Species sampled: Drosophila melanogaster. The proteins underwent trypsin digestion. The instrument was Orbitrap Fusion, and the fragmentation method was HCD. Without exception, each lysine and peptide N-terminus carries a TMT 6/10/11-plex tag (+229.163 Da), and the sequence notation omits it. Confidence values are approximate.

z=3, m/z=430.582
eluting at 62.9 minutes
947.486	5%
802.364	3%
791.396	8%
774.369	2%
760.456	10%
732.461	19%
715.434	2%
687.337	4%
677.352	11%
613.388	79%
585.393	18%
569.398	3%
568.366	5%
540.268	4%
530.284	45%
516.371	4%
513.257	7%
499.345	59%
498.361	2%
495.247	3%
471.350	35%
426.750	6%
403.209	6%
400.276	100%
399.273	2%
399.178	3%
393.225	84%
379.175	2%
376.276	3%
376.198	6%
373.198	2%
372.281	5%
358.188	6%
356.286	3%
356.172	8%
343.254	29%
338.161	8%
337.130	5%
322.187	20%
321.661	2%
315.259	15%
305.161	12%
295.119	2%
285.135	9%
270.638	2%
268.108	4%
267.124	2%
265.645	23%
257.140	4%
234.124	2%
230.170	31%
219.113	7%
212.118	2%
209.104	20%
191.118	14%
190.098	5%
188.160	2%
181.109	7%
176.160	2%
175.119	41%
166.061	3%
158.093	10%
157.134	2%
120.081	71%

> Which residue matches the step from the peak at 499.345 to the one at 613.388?
Observed 114.043, residue mass 114.043, matched to asparagine (N).

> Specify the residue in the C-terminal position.
The residue is arginine (R).

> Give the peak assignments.
120.081: imm. F
158.093: y1-NH3
175.119: y1
181.109: internal HA-CO
191.118: internal AF-CO
209.104: internal HA
219.113: internal AF
230.170: cleaved tag
257.140: internal FH-CO
265.645: y4²⁺
285.135: internal FH
305.161: y2-NH3
315.259: a1
322.187: y2
343.254: b1
356.172: internal FHA
372.281: a2
376.198: y3-NH3
393.225: y3
399.178: internal NFH
400.276: b2
471.350: a3
499.345: b3
513.257: y4-NH3
530.284: y4
585.393: a4
613.388: b4
677.352: y5
732.461: a5
760.456: b5
774.369: y6-NH3
791.396: y6
947.486: y8

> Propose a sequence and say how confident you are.
1. LGVNFHAFR 99%